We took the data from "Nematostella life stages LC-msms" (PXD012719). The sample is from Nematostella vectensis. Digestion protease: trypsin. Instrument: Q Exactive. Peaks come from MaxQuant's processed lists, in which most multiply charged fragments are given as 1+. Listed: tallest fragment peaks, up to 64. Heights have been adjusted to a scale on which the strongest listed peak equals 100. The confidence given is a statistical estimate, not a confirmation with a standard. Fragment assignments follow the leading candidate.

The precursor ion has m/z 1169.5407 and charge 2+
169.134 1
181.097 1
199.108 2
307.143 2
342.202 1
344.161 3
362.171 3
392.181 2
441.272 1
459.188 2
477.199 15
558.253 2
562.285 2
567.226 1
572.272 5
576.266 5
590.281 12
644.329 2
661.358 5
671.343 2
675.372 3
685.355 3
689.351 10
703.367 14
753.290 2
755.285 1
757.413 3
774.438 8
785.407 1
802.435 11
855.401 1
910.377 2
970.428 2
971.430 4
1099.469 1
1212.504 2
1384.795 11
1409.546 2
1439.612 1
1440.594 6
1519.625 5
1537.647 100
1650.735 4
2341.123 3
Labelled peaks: 307.143 y2 +C(+57.02)K | 567.226 y4 +EM | 753.290 y6 +AD | 576.266 b5 | 689.351 b6 +L | 802.435 b7 +L | 1519.625 y14-NH3 | 558.253 b5-H2O | 671.343 b6-H2O | 169.134 a2 | 661.358 a6 | 774.438 a7
Best match: VPTYDLLPPMSSQGVADEMC(+57.02)K 90%
Modified residues: carbamidomethylation on C20; Molecular formula: C100H160N24O34S3; Calculated monoisotopic mass: 2337.0691 Da; Error: -1.0 ppm; Matched intensity: 20%; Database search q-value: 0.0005; Source protein: 2,3-bisphosphoglycerate-independent phosphoglycerate mutase (NEMVEDRAFT_v1g183697, A7RZB7); Species: Nematostella vectensis; Observed mass: 2337.067 Da; Order taken from the database: V1-D5, P8-V15, A16-D17, E18-M19, C20-K21